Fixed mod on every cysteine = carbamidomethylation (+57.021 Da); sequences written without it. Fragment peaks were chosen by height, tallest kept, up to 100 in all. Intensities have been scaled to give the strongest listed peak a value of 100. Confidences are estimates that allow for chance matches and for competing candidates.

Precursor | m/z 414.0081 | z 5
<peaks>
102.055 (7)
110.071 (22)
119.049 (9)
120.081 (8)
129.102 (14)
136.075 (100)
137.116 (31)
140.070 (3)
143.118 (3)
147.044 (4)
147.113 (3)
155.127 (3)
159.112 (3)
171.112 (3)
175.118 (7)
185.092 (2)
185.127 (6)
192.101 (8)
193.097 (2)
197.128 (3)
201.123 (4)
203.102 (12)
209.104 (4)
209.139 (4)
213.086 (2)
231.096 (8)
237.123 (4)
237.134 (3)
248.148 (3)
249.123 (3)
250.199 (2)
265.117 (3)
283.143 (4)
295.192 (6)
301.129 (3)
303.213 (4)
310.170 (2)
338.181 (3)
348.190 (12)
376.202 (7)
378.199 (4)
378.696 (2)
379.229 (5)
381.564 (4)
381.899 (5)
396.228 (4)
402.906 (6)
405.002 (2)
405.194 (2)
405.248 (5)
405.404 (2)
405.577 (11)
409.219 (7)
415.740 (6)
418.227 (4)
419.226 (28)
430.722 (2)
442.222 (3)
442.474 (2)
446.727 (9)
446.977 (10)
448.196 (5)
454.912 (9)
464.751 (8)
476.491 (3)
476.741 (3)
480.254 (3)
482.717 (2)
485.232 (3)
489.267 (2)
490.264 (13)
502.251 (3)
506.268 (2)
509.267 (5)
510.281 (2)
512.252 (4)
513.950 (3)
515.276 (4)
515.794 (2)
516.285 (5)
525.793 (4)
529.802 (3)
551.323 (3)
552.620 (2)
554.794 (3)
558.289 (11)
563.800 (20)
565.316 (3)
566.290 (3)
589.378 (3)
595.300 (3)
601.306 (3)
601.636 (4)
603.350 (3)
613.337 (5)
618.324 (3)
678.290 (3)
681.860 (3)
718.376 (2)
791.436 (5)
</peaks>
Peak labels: 175.118 [y1+], 303.213 [y2+], 589.378 [y5+], 295.192 [y5++], 197.128 [y5+++], 791.436 [y7+], 464.751 [y8++], 310.170 [y8+++], 515.276 [y9++], 563.800 [y10++], 376.202 [y10+++], 613.337 [y11++], 681.860 [y12++], 454.912 [y12+++], 509.267 [y13+++], 558.289 [y14+++], 601.306 [y15+++], 265.117 [b2+], 506.268 [y9-H2O++], 554.794 [y10-H2O++], 237.123 [a2+], 203.102 [int(TE-CO)], 209.139 [int(HV-CO)], 213.086 [int(TE-H2O)], 231.096 [int(TE)], 237.134 [int(HV)], 301.129 [int(YH)], 448.196 [int(FYH)], 102.055 [imm. E], 110.071 [imm. H], 120.081 [imm. F], 136.075 [imm. Y], 601.636 [y15+++ isotope]
Candidates:
#1 YTEFYHVPTHSDASKKR - 99%
Modified residues: none | Chemical formula: C93H136N26O28 | Calculated mass: 2065.0017 Da | Error: +1.1 ppm | Matched intensity: 47% | Cleavages seen: 12 of 16 | Protein match: PDZ and LIM domain protein 5 (PDLIM5, Q96HC4) | Location: 247-263 | Neutral mass: 2065.004 Da | Residues whose order the peaks leave open: Y1-T2, S11-D12, A13-K15

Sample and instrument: Organism of origin: Homo sapiens. Experimental condition: material: prostate tissue (FFPE radical prostatectomy); extract: whole cell protein extract, SAX fractionated; method: Super-SILAC spike-in reference, Q Exactive. Protease: trypsin. Fragmentation technique: HCD.